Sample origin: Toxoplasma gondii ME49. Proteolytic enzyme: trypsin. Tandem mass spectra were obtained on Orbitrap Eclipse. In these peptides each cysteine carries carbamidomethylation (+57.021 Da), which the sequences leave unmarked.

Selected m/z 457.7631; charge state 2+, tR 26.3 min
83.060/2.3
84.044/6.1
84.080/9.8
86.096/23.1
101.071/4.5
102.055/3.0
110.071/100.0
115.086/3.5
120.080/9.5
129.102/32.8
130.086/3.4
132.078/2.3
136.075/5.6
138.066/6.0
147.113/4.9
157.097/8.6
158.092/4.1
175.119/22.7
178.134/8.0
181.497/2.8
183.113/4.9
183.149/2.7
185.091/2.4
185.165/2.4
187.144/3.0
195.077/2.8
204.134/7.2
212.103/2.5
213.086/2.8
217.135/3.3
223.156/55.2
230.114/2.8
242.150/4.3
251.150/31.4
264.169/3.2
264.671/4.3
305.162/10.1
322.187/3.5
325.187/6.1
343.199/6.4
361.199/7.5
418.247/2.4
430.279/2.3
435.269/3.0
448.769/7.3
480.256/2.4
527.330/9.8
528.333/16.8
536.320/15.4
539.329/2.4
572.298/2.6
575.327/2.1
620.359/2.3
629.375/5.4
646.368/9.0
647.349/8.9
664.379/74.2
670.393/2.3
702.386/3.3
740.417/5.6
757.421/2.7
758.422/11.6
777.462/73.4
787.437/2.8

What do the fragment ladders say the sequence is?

The precursor at m/z 457.7631, charge 2+, has a neutral mass of 913.512 Da.

y ladder (C-terminus first), start = water + proton (19.018):
y1 175.119: +156.101 = R
y2 322.187: +147.068 = F
y3 435.269: +113.082 = L/I
y4 536.320: +101.051 = T
y5 664.379: +128.059 = Q
y6 777.462: +113.083 = L/I
Whole peptide (MH+) minus the last y ion: 137.06 = H

Reading the b ions from the N-terminus, with a proton (1.007) as the start:
b2 251.150: +250.143 = a gap that could be H + L/I
b4 480.256: +229.106 = a gap that could be Q + T
Subtract the last b ion from the whole peptide (MH+, less water): 416.25 = a gap, left open

The peptide that matches is HLQTIFR, with a calculated mass of 913.513 Da. Note that the steps do not separate L from I.

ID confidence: high
Labelled peaks: 110.071 imm(H), 664.379 y_5, 777.462 y_6, 223.156 a_2, 251.150 b_2, 86.096 imm(L/I), 175.119 y_1, 536.320 y_4, 305.162 y_2-NH3, 120.080 imm(F), 646.368 y_5-H2O, 647.349 y_5-NH3, 361.199 b_3-H2O, 343.199 int(LQT), 84.044 imm(Q-NH3), 325.187 int(LQT-H2O), 101.071 imm(Q), 242.150 int(LQ), 158.092 y_1-NH3, 322.187 y_2, 435.269 y_3, 230.114 int(QT), 212.103 int(QT-H2O), 418.247 y_3-NH3, 480.256 b_4, 575.327 b_5-H2O